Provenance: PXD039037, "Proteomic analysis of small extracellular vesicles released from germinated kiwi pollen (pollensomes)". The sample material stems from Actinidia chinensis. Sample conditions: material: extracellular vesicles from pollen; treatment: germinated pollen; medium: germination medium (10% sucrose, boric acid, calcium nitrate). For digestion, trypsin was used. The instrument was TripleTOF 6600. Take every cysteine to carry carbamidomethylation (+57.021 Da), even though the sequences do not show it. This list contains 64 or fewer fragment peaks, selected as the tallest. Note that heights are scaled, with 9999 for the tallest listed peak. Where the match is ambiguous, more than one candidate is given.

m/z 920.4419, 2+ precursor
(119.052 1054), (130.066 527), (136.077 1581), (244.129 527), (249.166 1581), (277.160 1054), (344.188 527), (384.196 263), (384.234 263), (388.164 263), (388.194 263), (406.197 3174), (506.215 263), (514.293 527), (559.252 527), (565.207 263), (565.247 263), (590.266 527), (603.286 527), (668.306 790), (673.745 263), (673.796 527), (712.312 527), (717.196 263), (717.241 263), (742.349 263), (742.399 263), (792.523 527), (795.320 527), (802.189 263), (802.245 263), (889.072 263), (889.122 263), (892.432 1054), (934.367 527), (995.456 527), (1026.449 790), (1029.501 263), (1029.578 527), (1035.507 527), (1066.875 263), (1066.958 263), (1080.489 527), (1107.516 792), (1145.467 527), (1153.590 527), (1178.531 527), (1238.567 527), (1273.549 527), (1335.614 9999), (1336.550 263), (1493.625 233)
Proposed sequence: YIEVPMGASWVEATMR
Confidence in the match: strong, 90%
Mods: none; Precursor error: -0.2 ppm; Matched intensity: 51%; Backbone bonds with an ion: 6 of 15; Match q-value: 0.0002; Protein match: Tripeptidyl-peptidase 2 (CEY00_Acc28065, A0A2R6PM79); Position in protein: 744-759; Species: Actinidia chinensis; Stretches of unproven order: Y1-I2, G7-S9, W10-R16
Matched peaks:
(119.052 1054) unassigned, (130.066 527) unassigned, (136.077 1581) Imm-Y, (244.129 527) unassigned, (249.166 1581) unassigned, (277.160 1054) b2, (344.188 527) unassigned, (384.196 263) unassigned, (384.234 263) unassigned, (388.164 263) unassigned, (388.194 263) unassigned, (406.197 3174) b3, (506.215 263) unassigned, (514.293 527) unassigned, (559.252 527) unassigned, (565.207 263) unassigned, (565.247 263) unassigned, (590.266 527) y5-NH3, (603.286 527) unassigned, (668.306 790) y12²⁺, (673.745 263) unassigned, (673.796 527) unassigned, (712.312 527) unassigned, (717.196 263) unassigned, (717.241 263) unassigned, (742.349 263) unassigned, (742.399 263) unassigned, (792.523 527) unassigned, (795.320 527) unassigned, (802.189 263) unassigned, (802.245 263) unassigned, (889.072 263) unassigned, (889.122 263) unassigned, (892.432 1054) y7, (934.367 527) unassigned, (995.456 527) unassigned, (1026.449 790) unassigned, (1029.501 263) unassigned, (1029.578 527) unassigned, (1035.507 527) unassigned, (1066.875 263) unassigned, (1066.958 263) unassigned, (1080.489 527) unassigned, (1107.516 792) y10, (1145.467 527) unassigned, (1153.590 527) unassigned, (1178.531 527) unassigned, (1238.567 527) y11, (1273.549 527) unassigned, (1335.614 9999) y12, (1336.550 263) unassigned, (1493.625 233) unassigned